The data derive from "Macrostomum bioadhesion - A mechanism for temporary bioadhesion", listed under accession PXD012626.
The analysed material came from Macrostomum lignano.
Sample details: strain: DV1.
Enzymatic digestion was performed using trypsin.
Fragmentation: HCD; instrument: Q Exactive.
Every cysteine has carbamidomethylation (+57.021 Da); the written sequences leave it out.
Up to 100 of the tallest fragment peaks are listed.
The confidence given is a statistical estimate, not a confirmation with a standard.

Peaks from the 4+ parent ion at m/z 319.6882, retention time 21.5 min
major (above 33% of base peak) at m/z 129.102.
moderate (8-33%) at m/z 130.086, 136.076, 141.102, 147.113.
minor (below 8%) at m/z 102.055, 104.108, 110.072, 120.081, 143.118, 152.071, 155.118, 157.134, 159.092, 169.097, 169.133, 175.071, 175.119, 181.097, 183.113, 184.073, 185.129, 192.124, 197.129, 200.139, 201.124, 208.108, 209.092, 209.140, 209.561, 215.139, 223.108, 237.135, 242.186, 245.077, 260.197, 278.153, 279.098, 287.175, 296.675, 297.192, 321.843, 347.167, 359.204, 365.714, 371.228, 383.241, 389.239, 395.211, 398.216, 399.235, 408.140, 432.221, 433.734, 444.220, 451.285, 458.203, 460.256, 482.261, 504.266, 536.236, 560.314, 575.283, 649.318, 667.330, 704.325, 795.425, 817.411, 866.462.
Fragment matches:
147.113 y(1) +K
260.197 y(2) +I
389.239 y(3) +E
504.266 y(4) +D
667.330 y(5) +Y
795.425 y(6) +K
398.216 y(6)^2
866.462 y(7) +A
433.734 y(7)^2
482.261 y(8)^2 +P
321.843 y(8)^3
185.129 b(2) +LA
129.102 y(1)-H2O
130.086 y(1)-NH3
242.186 y(2)-H2O
371.228 y(3)-H2O
649.318 y(5)-H2O
197.129 b(4)-NH3^2
157.134 a(2)
297.192 internal AKP
408.140 internal YDE
460.256 internal PAKY
536.236 internal KYDE
575.283 internal PAKYD
704.325 internal PAKYDE
102.055 immonium E
136.076 immonium Y
Assignment: LAKPAKYDEIK (almost certain)
PTMs: none
Calculated mass: 1274.7234 Da
Precursor mass error: +0.2 ppm
Bond coverage: 9 of 10
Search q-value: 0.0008
Observed mass: 1274.724 Da
Residues whose order the peaks leave open: L1-A2